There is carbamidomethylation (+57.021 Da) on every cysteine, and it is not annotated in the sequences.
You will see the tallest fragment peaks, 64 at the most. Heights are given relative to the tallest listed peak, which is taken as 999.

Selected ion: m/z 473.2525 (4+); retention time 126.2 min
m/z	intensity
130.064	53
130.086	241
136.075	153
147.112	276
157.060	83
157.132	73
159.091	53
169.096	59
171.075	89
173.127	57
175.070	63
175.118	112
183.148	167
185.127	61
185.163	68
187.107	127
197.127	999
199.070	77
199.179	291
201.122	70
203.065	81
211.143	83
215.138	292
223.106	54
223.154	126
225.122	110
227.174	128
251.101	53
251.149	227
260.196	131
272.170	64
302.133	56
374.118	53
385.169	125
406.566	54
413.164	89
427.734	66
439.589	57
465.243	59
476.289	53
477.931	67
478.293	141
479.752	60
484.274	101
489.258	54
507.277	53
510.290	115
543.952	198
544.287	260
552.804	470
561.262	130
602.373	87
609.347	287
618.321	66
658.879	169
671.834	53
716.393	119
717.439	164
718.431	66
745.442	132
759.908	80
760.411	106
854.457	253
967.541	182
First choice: EIESDVIHLHDRWLK
Probability correct: 0.99
Competing matches: none
Chemical formula: C85H132N24O25; Precursor error: +0.7 ppm; Share of listed intensity explained: 42%; Cleavages seen: 10 of 14; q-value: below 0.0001; Protein match: Envoplakin a (evpla, A0A671YGU6); Location: 99-113; Species: Sparus aurata; Observed mass: 1888.981 Da
Fragment matches: {"552.804": "y8++", "215.138": "a2", "609.347": "y9++", "147.112": "y1", "544.287": "y8-NH3++", "854.457": "y6", "130.086": "y1-NH3", "967.541": "y7", "658.879": "y10++", "260.196": "y2", "716.393": "y11++", "225.122": "b2-H2O", "760.411": "y12++ 13C", "484.274": "y7++", "602.373": "y4", "759.908": "y12++", "477.931": "y11+++", "427.734": "y6++", "465.243": "int. DVIH", "439.589": "y10+++", "302.133": "int. SDV", "406.566": "y9+++", "159.091": "imm(W)"}

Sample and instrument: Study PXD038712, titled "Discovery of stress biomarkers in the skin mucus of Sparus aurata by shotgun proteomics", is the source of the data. The sample under study is from Sparus aurata. Experimental condition: material: skin mucus; treatment: hypoxia. The peptides result from digestion with trypsin. The instrument was Q Exactive.